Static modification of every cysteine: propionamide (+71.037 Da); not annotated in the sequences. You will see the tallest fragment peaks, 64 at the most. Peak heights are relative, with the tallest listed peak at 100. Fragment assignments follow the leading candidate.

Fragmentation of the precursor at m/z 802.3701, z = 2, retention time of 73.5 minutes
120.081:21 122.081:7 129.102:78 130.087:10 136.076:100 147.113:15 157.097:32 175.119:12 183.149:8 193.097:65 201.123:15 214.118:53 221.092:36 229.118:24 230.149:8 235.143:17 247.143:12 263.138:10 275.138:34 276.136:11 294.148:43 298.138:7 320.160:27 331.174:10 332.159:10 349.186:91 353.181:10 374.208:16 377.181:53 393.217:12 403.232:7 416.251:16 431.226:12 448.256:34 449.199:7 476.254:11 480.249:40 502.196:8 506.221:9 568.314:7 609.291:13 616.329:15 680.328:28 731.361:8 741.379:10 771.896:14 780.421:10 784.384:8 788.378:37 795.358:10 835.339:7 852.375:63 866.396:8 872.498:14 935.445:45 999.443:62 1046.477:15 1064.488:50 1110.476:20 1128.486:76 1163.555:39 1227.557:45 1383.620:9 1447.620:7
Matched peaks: F immonium at 120.081, a2 at 129.102, y1-NH3 at 130.087, Y immonium at 136.076, y1 at 147.113, b2 at 157.097, int GY-CO at 193.097, int VE-CO at 201.123, b3 at 214.118, int GY at 221.092, int VE at 229.118, y2-CH4SO at 230.149, int YV-CO at 235.143, int YV at 263.138, y2-H2O at 276.136, y2 at 294.148, int VGY at 320.160, a4 at 349.186, b4 at 377.181, y3 at 393.217, y4-CH4SO at 416.251, a5 at 448.256, int GYVE at 449.199, b5 at 476.254, y4 at 480.249, y5 at 609.291, y6-CH4SO at 616.329, y6 at 680.328, y7-CH4SO at 731.361, y8-CH4SO at 788.378, y7 at 795.358, y8 at 852.375, y9-CH4SO at 935.445, y9 at 999.443, y10-CH4SO at 1064.488, y10-H2O at 1110.476, y10 at 1128.486, y11-CH4SO at 1163.555, y11 at 1227.557
Call: GVGYVEFGDAESVM[Oxidation]K
Conf.: 0.99
Lower-ranked matches: nothing close
Elemental formula: C70H106N16O25S; Precursor mass error: +1.3 ppm; Bond coverage: 13 of 14; Protein match: RRM domain-containing protein (PANT1444_LOCUS18097, A0A7S0HYH2); Position in protein: 123-137; Observed mass: 1602.726 Da

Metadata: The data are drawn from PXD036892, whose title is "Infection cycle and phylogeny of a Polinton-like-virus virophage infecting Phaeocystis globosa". The digesting enzyme was trypsin. Dissociation method: HCD.